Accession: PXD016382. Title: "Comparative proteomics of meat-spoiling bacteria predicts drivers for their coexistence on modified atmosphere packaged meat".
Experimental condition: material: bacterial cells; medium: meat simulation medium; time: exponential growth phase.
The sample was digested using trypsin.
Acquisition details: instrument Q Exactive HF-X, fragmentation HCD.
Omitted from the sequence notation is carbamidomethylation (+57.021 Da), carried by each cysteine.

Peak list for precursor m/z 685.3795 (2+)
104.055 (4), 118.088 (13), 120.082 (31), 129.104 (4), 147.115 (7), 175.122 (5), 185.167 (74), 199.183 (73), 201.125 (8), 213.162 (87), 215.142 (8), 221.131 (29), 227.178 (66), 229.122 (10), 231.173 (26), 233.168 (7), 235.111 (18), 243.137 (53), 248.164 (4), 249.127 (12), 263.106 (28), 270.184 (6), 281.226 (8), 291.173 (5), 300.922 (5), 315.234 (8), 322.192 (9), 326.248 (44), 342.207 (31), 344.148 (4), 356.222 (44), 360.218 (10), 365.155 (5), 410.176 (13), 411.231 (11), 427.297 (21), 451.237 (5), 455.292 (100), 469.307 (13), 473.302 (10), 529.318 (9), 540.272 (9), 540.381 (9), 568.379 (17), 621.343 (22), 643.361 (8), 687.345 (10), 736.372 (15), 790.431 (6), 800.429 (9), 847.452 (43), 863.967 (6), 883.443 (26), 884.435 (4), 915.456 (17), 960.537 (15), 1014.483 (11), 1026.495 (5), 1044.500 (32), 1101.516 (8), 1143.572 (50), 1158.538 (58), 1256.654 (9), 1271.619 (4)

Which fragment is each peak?
147.12 → y1
248.16 → y2
411.23 → y3
540.27 → y4
687.35 → y5
800.43 → y6
915.46 → y7
1044.50 → y8
1143.57 → y9
1256.65 → y10
227.18 → b2
326.25 → b3
455.29 → b4
129.10 → y1-H2O
1026.50 → y8-H2O
199.18 → a2
427.30 → a4
342.21 → internal-LVE
344.15 → internal-VED
120.08 → imm(F)

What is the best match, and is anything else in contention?
#1 ILVEDLFEYTK	strong
Likely also present: VLGSMFDGIEFR (2+, m/z 685.85): y1 175.12, b2 213.16, b3 270.18, y2 322.19, y3 451.24, y5 621.34, y6 736.37, y7 883.44, y8 1014.48, y9 1101.52, y10 1158.54, y11 1271.62